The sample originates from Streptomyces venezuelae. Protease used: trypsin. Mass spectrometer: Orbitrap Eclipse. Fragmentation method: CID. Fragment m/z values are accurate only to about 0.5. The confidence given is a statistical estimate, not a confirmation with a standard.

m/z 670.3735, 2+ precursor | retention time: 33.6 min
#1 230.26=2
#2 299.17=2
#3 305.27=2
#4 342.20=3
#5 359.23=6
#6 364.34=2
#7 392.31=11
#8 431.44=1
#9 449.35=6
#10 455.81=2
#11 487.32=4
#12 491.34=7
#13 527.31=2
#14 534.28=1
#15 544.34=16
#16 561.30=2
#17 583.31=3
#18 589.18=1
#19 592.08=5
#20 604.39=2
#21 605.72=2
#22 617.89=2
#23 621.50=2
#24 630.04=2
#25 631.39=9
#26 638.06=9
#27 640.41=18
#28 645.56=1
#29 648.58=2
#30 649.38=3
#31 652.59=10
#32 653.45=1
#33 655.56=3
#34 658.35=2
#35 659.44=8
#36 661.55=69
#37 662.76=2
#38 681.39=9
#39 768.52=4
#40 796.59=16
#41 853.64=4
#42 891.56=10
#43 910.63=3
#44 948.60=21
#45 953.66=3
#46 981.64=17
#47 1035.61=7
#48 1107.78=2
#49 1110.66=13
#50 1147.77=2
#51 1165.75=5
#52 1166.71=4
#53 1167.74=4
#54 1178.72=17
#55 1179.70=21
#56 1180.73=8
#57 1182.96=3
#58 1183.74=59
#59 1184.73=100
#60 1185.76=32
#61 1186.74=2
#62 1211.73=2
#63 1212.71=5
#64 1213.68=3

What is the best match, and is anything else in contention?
{"[TMTpro]-SGPLHGGAPSR": 0.99}

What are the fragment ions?
y3 at 359.23; y5 at 487.32; y6 at 544.34; y7 at 681.39; y9 at 891.56; y10 at 948.60; b1 at 392.31; b2 at 449.35; b4 at 659.44; b5 at 796.59; b6 at 853.64; b7 at 910.63; b7^2 at 455.81; b8 at 981.64; b8^2 at 491.34; b10 at 1165.75; y3-NH3 at 342.20; a1 at 364.34; a4 at 631.39; a5 at 768.52; a8 at 953.66; parent-H2O^2 at 661.55; b10+i at 1166.71

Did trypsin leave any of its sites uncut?
The peptide contains none.

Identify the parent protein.
Citrate synthase (DEJ49_27740, A0A5P2CN15), residues 233 to 243; number of other genes with the same peptide: 10.

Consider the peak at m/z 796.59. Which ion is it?
The peak at m/z 796.59 comes from b5, that is, the first 5 residues (SGPLH), charge 1+.

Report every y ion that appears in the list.
y3, y5, y6, y7, y9 and y10.